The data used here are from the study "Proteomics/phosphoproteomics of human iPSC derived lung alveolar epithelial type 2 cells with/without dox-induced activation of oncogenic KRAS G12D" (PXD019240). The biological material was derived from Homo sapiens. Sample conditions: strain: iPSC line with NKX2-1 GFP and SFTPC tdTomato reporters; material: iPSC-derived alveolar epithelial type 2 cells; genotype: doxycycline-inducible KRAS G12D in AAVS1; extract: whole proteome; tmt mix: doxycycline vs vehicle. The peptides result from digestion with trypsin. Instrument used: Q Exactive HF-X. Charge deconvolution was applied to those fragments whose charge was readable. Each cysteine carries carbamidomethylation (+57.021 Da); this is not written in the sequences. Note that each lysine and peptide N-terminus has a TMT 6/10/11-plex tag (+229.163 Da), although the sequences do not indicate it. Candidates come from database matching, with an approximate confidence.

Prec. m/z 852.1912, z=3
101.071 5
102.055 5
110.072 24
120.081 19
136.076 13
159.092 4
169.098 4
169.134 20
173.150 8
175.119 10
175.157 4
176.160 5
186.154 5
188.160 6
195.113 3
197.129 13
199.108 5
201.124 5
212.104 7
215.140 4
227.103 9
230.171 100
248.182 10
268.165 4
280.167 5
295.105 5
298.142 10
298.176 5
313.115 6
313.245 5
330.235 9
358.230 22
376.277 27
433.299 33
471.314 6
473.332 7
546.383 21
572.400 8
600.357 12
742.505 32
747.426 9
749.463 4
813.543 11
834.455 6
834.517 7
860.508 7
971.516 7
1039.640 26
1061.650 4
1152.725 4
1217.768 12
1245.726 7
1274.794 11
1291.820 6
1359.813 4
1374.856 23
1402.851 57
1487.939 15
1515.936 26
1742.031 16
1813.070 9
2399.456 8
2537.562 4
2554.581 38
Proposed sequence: QIEFLKGQLPEAPVIGK
Estimated probability: 0.99
PTMs: only the fixed ones | Chemical formula: C111[13C]12H203N24[15N]3O30 | Monoisotopic mass: 2553.5503 Da | Cleavages seen: 14 of 16 | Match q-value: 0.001 | From protein: Double-stranded RNA-specific adenosine deaminase (ADAR, P55265) | Organism: Homo sapiens | Stretches of unproven order: P10-E11, P13-V14
Assignments:
230.171 tag ion
1402.851 b8
2554.581 p
433.299 y2
742.505 y5
376.277 y1
1515.936 b9
1039.640 y8
1374.856 a8
358.230 b1
546.383 y3
169.134 int. PV-CO
120.081 imm(F)
1742.031 b11
1487.939 a9
197.129 int. PV
600.357 b3
1217.768 b6
1274.794 b7
813.543 y6
298.142 int. PEA
747.426 b4
227.103 int. PE
330.235 a1
1813.070 b12
860.508 b5
471.314 b2
102.055 imm(E)
199.108 int. PE-CO
101.071 imm(Q)
749.463 b9-H2O 2+
1152.725 y9
1061.650 b15 2+
268.165 int. APV
169.098 int. AP